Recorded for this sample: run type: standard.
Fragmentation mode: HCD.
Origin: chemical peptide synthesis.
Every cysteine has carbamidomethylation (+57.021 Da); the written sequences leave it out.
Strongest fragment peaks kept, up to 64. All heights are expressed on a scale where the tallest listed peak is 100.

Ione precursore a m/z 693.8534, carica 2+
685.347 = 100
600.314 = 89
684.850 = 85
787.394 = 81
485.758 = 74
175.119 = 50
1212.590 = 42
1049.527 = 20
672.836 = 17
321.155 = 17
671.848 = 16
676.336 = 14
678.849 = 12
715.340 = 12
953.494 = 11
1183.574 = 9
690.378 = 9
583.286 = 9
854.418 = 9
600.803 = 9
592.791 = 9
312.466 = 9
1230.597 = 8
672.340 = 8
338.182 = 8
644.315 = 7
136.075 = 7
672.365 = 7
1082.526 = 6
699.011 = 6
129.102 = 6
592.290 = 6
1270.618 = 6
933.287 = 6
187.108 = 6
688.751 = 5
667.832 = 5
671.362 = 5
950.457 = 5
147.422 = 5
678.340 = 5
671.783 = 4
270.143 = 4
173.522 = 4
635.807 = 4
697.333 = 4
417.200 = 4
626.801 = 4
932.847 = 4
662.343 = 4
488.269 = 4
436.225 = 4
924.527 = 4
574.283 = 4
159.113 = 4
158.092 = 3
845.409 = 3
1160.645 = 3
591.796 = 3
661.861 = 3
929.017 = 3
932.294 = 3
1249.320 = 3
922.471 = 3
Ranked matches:
  VSTEVRDYVYR (99%)
Mods: none; Molecular formula: C61H95N17O20; Calculated mass: 1385.6939 Da; Neutral mass: 1385.692 Da; Order taken from the database: T3-E4
Explained peaks:
| m/z | ion |
|---|---|
| 685.35 | prec-NH3(2+) |
| 600.31 | y4 |
| 684.85 | prec-H2O(2+) |
| 787.39 | b7 |
| 485.76 | y7(2+) |
| 175.12 | y1 |
| 1212.59 | b10 |
| 1049.53 | b9 |
| 321.16 | y2-NH3 |
| 715.34 | y5 |
| 1183.57 | y9-NH3 |
| 583.29 | y4-NH3 |
| 854.42 | y6-NH3 |
| 600.80 | y9(2+) |
| 338.18 | y2 |
| 644.32 | y10(2+) |
| 136.08 | Imm-Y |
| 672.37 | b6 |
| 1082.53 | y8-NH3 |
| 592.29 | y9-NH3(2+) |
| 187.11 | b2 |
| 950.46 | b8 |
| 270.14 | b3-H2O |
| 635.81 | y10-NH3(2+) |
| 697.33 | y5-H2O |
| 417.20 | b4 |
| 436.23 | y6(2+) |
| 159.11 | a2 |
| 158.09 | y1-NH3 |
| 591.80 | y9-H2O(2+) |